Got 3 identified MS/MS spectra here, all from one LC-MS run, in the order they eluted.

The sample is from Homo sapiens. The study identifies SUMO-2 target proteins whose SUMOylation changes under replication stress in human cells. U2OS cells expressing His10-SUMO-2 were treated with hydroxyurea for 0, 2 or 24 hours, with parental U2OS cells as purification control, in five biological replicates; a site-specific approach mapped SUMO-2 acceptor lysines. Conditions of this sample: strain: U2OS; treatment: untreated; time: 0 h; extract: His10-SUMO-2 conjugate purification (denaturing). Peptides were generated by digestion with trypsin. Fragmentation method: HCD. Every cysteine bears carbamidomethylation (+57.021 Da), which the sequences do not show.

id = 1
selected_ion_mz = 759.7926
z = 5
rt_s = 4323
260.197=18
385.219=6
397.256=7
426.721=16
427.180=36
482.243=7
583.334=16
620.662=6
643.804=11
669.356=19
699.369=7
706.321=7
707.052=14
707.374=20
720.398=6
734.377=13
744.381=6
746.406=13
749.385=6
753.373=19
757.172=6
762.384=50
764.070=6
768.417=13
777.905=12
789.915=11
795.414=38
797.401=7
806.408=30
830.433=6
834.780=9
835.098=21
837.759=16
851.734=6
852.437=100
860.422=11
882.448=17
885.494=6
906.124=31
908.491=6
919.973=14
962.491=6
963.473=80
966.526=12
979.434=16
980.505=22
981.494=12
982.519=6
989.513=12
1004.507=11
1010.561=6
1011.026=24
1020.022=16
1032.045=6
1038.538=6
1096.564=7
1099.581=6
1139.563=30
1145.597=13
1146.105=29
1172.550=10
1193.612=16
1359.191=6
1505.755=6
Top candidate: VEGDLKGPEVDIRDPKVDIDVPDVDVQGPDWHLK (confidence 90%)
Mods: none | Precursor error: +2.7 ppm | Explained intensity: 55%
Assigned peaks:
* 260.197 = y2
* 385.219 = internal-DIR
* 397.256 = y3
* 426.721 = y7++
* 427.180 = internal-DVPD
* 482.243 = y8-NH3++
* 583.334 = y4
* 699.369 = b7
* 744.381 = y13-H2O++
* 753.373 = y13++
* 762.384 = b14++
* 764.070 = b21+++
* 795.414 = y6
* 852.437 = y7
* 860.422 = y15++
* 906.124 = b25+++
* 962.491 = y8-H2O
* 963.473 = y8-NH3
* 980.505 = y8
* 1038.538 = b19++
* 1139.563 = b11
* 1145.597 = b21++
* 1146.105 = b21++ 13C
* 1505.755 = y13

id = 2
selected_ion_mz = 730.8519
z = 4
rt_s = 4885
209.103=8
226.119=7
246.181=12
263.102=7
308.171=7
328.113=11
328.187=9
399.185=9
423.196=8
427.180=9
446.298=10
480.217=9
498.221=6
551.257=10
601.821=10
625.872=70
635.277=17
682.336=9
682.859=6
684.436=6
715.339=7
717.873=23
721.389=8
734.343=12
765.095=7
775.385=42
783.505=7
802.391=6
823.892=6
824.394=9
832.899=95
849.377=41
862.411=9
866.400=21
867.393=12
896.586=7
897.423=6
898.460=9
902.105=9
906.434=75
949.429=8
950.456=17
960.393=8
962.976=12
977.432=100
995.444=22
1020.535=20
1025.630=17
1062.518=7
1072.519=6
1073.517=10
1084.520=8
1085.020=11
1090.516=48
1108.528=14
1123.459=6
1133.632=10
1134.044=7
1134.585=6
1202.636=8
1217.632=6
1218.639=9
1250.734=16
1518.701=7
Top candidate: ESEVAHVDQLFDDASRAVTNCESLVK selected as M+1 (confidence 90%)
Mods: only the fixed ones | Explained intensity: 64%
Assigned peaks:
* 209.103 = internal-AH
* 246.181 = y2
* 263.102 = internal-FD
* 308.171 = internal-VAH
* 328.113 = b3-H2O
* 423.196 = internal-AHVD
* 427.180 = b4-H2O
* 446.298 = y4
* 480.217 = internal-HVDQ
* 498.221 = b9++
* 635.277 = b6-H2O
* 717.873 = y13++
* 734.343 = b7-H2O
* 775.385 = y14++
* 823.892 = y15-H2O++
* 824.394 = y15-NH3++
* 832.899 = y15++
* 849.377 = b8-H2O
* 867.393 = b8
* 897.423 = y16-H2O++
* 906.434 = y16++
* 950.456 = y8
* 962.976 = y17++
* 977.432 = b9-H2O
* 995.444 = b9
* 1084.520 = y19++
* 1085.020 = y19++ 13C
* 1090.516 = b10-H2O
* 1108.528 = b10
* 1134.044 = y20++

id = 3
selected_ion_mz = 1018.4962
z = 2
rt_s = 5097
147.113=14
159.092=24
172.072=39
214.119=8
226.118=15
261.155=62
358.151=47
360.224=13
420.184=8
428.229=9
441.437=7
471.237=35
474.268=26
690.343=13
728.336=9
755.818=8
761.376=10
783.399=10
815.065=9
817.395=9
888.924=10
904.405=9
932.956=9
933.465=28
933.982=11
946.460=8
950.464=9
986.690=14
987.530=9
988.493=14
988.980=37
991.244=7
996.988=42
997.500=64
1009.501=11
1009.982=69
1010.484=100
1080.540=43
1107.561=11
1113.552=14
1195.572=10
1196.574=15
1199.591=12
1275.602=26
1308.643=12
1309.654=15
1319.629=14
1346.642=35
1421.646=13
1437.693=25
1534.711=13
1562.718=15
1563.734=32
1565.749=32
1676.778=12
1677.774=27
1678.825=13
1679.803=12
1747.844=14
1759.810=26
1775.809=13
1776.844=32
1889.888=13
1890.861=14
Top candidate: (+43.01)-QWLQEIDRYASENVNK (confidence 99%)
Mods: carbamylation on the N-terminus | Precursor error: +0.9 ppm | Explained intensity: 58%
Assigned peaks:
* 147.113 = y1
* 159.092 = W immonium
* 172.072 = b1
* 214.119 = internal-NV
* 261.155 = y2
* 358.151 = b2
* 360.224 = y3
* 428.229 = internal-WLQ
* 471.237 = b3
* 474.268 = y4
* 690.343 = y6
* 728.336 = b5
* 761.376 = y7
* 932.956 = y15++
* 1009.501 = precursor-H2O++
* 1009.982 = precursor-NH3++
* 1010.484 = precursor-NH3++ 13C
* 1080.540 = y9
* 1195.572 = y10
* 1275.602 = b9
* 1308.643 = y11
* 1309.654 = y11 13C
* 1346.642 = b10
* 1437.693 = y12
* 1562.718 = b12
* 1565.749 = y13
* 1676.778 = b13
* 1678.825 = y14
* 1747.844 = a14
* 1775.809 = b14
* 1889.888 = b15